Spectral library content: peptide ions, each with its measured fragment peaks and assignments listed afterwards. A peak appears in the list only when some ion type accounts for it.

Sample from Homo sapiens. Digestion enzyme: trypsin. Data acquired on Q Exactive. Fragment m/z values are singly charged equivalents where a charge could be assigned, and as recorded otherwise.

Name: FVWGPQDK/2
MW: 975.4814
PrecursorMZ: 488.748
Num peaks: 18
101.071 5 immonium Q
120.081 100 immonium F
127.087 3 internal-GP-CO
129.102 16 y1-H2O
130.086 7 y1-NH3
147.112 12 y1
155.081 5 internal-GP
159.091 23 immonium W
219.149 53 a2
226.118 8 internal-PQ
244.108 2 internal-WG
247.144 5 b2
262.139 4 y2
341.143 7 internal-PQD
398.167 4 internal-GPQD
544.272 30 y5
713.324 12 y6-NH3
730.350 50 y6
Reliability: 98%

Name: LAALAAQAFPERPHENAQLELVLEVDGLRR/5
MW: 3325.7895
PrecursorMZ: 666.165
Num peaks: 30
101.072 8 immonium Q
102.056 3 immonium E
110.072 5 immonium H
115.087 5 internal-AA-CO
120.081 19 immonium F
143.082 6 internal-AA
157.134 35 a2
175.120 8 y1
185.129 44 b2
200.104 7 internal-AQ
242.151 5 internal-QL
256.166 28 b3
271.141 9 internal-AAQ
327.203 6 internal-AALA
342.178 3 internal-AAQA
358.216 3 y6^2+
501.328 35 y4
649.872 3 y11^2+
706.422 5 y12^2+
963.191 5 y25^3+
1169.715 7 y10
1724.965 3 y15
2244.218 5 y19
2453.285 4 y21-NH3
2470.322 100 y21
2617.394 53 y22
2688.427 70 y23
2816.493 30 y24
2887.520 19 y25
2958.552 24 y26
Reliability: 99%

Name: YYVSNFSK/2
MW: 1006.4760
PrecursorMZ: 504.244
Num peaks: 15
120.081 17 immonium F
129.102 14 y1-H2O
130.086 6 y1-NH3
136.075 100 immonium Y
147.112 10 y1
202.082 5 internal-SN
234.144 5 y2
299.139 33 a2
327.133 3 b2
349.150 3 internal-SNF
381.212 5 y3
495.258 2 y4
582.287 12 y5
681.355 19 y6
844.421 6 y7
Reliability: 99%